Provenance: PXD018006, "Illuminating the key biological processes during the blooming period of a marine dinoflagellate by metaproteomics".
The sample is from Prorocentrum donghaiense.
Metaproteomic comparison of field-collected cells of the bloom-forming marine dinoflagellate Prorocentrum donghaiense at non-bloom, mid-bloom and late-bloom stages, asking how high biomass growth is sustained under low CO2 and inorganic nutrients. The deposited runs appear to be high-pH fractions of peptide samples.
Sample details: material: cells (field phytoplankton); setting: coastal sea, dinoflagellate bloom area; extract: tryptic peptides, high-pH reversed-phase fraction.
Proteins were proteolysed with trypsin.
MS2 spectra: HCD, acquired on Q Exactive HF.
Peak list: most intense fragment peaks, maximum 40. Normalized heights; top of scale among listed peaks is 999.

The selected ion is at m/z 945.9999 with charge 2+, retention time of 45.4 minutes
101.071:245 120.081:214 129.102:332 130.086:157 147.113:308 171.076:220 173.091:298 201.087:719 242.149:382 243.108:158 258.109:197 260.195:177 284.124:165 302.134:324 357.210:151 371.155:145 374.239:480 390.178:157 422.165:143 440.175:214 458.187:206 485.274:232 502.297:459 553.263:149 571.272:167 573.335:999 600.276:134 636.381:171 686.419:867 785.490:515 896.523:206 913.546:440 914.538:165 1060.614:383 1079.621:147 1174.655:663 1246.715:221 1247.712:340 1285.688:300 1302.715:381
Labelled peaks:
- y1, 147.11
- y2, 260.20
- y3, 374.24
- y4, 502.30
- y5, 573.34
- y6, 686.42
- y7, 785.49
- y8, 913.55
- y9, 1060.61
- y10, 1174.66
- y11, 1302.72
- b2, 201.09
- b3, 302.13
- y1-H2O, 129.10
- y1-NH3, 130.09
- y3-NH3, 357.21
- y4-NH3, 485.27
- y8-NH3, 896.52
- y11-NH3, 1285.69
- b3-H2O, 284.12
- b4-H2O, 371.16
- b5-H2O, 458.19
- b6-H2O, 571.27
- a2, 173.09
- internal LQ, 242.15
- internal QN, 243.11
- internal QNF, 390.18
- immonium Q, 101.07
- immonium F, 120.08
Call: AETSSLQNFQVLAQNLK
Match confidence: firm
PTMs: none | Calculated monoisotopic mass: 1889.9847 Da | Intensity explained: 83% | Bonds covered: 13 of 16 | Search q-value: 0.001 | Observed mass: 1889.985 Da | Stretches of unproven order: A1-E2, S4-L6